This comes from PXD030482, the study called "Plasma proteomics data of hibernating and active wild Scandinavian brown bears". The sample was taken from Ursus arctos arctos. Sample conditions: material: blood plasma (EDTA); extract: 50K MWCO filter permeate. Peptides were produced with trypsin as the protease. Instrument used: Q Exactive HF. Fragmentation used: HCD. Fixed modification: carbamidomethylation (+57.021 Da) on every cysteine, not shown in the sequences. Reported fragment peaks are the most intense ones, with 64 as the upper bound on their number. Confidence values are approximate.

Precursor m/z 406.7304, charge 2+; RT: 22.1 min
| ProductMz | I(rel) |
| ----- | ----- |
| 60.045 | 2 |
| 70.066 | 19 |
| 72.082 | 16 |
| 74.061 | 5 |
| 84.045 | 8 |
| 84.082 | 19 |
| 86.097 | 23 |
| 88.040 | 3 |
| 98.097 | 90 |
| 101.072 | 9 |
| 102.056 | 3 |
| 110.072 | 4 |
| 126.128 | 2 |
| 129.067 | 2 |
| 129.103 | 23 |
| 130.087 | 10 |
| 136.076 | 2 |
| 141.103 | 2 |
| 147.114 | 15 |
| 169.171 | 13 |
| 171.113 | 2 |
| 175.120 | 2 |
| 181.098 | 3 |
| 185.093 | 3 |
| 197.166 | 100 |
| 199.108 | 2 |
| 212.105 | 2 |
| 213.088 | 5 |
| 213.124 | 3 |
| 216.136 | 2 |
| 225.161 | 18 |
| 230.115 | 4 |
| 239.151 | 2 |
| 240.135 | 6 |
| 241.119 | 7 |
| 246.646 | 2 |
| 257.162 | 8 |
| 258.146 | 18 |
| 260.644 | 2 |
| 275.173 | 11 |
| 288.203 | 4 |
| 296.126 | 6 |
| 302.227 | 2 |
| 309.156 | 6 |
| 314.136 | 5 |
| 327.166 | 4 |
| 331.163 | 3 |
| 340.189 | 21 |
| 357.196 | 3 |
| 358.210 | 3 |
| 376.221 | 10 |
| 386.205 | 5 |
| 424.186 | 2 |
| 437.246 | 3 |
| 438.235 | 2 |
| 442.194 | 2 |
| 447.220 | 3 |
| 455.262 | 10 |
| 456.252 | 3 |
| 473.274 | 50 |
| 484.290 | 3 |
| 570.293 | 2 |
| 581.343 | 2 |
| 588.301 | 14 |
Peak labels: 147.114 [y1]; 275.173 [y2]; 376.221 [y3]; 473.274 [y4]; 588.301 [y5]; 225.161 [b2]; 340.189 [b3]; 437.246 [b4]; 129.103 [y1-H2O]; 130.087 [y1-NH3]; 257.162 [y2-H2O]; 258.146 [y2-NH3]; 358.210 [y3-H2O]; 455.262 [y4-H2O]; 456.252 [y4-NH3]; 570.293 [y5-H2O]; 98.097 [a1]; 197.166 [a2]; 171.113 [internal PT-CO]; 181.098 [internal PT-H2O]; 185.093 [internal DP-CO]; 199.108 [internal PT]; 212.105 [internal TQ-H2O]; 213.088 [internal DP]; 230.115 [internal TQ]; 296.126 [internal DPT-H2O]; 309.156 [internal PTQ-H2O]; 314.136 [internal DPT]; 327.166 [internal PTQ]; 442.194 [internal DPTQ]; 70.066 [imm P]; 72.082 [imm V]; 74.061 [imm T]; 84.045 [imm Q-NH3]; 84.082 [imm K-NH3]; 88.040 [imm D]; 101.072 [imm Q]
Suggested sequence: [+26.0157]-VVDPTQK
Est. probability: 0.85
Mods: an acetaldehyde adduct on the N-terminus | Mass error: +2.8 ppm | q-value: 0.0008